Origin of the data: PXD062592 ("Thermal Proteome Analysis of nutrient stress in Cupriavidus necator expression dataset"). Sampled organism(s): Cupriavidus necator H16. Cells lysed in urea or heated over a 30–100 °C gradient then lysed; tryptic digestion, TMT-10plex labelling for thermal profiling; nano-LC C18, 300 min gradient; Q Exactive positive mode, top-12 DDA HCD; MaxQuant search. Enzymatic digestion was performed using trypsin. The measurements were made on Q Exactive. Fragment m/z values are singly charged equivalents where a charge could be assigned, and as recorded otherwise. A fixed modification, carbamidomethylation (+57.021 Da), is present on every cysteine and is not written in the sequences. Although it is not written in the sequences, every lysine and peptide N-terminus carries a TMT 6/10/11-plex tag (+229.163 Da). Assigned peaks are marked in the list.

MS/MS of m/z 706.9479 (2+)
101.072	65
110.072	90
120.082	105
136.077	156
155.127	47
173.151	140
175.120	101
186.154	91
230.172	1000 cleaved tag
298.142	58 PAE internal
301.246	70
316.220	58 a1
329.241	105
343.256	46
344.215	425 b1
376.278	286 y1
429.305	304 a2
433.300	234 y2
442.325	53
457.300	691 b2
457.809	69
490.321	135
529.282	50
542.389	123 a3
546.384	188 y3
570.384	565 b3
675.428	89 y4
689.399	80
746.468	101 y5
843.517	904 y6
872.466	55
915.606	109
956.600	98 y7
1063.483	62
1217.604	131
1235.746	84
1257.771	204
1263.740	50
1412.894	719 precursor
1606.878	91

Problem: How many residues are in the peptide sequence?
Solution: It has 9 residues.

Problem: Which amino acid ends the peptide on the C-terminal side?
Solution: Lysine, written K.

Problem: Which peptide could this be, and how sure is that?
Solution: NLIPAELGK
Reliability: high

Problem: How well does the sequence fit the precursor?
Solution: The error is +0.6 ppm relative to the theoretical m/z of 706.9475.